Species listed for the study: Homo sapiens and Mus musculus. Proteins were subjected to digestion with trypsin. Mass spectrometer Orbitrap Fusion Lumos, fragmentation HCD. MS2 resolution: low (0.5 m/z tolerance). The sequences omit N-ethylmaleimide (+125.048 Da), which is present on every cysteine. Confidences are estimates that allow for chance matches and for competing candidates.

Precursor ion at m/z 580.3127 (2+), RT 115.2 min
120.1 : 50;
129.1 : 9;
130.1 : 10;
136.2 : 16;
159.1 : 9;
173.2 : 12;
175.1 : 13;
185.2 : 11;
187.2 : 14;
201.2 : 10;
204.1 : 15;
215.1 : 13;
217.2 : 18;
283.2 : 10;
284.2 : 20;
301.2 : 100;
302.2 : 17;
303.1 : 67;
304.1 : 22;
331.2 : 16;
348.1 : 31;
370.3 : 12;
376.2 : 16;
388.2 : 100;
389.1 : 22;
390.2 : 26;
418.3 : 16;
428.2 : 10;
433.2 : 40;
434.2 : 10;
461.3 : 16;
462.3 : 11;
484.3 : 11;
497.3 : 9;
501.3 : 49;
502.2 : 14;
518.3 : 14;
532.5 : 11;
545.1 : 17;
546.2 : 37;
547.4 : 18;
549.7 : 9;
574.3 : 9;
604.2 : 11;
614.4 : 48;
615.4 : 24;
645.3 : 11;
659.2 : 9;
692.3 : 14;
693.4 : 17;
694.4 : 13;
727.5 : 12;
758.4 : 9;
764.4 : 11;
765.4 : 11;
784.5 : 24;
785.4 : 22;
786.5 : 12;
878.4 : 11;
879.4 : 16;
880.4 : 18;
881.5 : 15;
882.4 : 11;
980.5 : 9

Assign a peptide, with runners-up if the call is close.
1. CFGLLLSPGK (99%)

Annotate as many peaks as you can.
120.1 → F immonium
129.1 → y1-H2O
130.1 → y1-NH3
204.1 → y2
301.2 → y3
348.1 → a2
376.2 → b2
388.2 → y4
389.1 → y4 isotope
433.2 → b3
434.2 → b3 isotope
484.3 → y5-NH3
501.3 → y5
502.2 → y5 isotope
518.3 → a4
546.2 → b4
614.4 → y6
615.4 → y6 isotope
727.5 → y7
784.5 → y8